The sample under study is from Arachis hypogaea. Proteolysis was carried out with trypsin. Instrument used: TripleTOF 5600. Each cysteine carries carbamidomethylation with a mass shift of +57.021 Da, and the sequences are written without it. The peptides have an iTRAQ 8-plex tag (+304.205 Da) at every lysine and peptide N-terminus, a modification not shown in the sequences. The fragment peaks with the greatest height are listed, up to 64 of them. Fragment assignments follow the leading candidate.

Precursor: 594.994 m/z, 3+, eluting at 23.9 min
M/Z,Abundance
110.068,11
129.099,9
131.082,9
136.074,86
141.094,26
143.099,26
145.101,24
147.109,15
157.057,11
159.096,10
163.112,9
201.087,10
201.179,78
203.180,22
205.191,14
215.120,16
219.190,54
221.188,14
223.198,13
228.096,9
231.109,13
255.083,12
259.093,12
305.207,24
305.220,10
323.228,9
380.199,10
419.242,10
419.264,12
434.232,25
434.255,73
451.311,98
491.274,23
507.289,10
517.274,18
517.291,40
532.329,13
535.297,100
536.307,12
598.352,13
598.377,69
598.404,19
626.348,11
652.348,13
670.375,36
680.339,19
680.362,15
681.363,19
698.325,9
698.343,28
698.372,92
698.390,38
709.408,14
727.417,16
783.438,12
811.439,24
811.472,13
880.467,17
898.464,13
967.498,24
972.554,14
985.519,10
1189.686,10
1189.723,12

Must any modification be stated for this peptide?
No reportable modification.

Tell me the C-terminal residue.
K (lysine).

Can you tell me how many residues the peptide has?
10 residues in total.

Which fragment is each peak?
451.311 y1, 598.377 y2, 727.417 y3, 434.255 b1, 535.297 b2, 698.372 b3, 811.439 b4, 898.464 b5, 985.519 b6, 709.408 y3-H2O, 517.291 b2-H2O, 680.362 b3-H2O, 880.467 b5-H2O, 967.498 b6-H2O, 670.375 a3, 201.087 internal-AE, 136.074 imm. Y, 305.207 whole tag

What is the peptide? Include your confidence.
ETYLSSAEFK - very high, 99%

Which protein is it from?
HP domain-containing protein (Ahy_A04g020442, A0A445DHP5), residues 925 to 934.

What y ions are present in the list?
y1, y2 and y3.

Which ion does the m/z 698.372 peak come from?
At m/z 698.372: b3, corresponding to the first 3 residues (ETY), charge 1+.

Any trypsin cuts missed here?
None present.